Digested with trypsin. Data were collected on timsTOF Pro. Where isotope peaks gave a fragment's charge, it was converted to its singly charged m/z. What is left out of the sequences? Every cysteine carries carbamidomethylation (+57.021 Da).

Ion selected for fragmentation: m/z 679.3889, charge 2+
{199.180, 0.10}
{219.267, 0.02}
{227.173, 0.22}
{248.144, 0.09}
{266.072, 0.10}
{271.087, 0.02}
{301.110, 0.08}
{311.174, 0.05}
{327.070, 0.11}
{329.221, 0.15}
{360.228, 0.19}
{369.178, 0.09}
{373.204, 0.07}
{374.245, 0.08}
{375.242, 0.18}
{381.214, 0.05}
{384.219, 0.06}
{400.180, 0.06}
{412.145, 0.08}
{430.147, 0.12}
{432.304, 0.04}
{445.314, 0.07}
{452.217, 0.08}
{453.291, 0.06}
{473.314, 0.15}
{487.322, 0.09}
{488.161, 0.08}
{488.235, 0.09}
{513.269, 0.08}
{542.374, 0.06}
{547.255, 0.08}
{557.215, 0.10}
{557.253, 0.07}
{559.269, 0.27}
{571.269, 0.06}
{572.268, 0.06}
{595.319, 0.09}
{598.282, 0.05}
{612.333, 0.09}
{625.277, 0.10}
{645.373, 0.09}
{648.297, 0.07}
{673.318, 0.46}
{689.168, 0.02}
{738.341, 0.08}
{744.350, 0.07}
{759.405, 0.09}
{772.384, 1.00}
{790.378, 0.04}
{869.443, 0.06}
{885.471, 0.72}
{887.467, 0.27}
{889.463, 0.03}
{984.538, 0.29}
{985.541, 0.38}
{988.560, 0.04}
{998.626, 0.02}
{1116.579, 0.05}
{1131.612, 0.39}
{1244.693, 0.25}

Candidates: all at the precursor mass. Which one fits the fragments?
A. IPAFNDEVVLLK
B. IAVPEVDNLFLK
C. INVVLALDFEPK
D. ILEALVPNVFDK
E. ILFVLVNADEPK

Option E.

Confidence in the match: 0.99
Peak assignments:
199.180  a2+
227.173  b2+
360.228  int(LFV)
373.204  y3+
374.245  b3+
400.180  int(VNAD)
473.314  b4+
488.235  y4+
559.269  y5+
673.318  y6+
772.384  y7+
885.471  y8+
984.538  y9+
1131.612  y10+
1244.693  y11+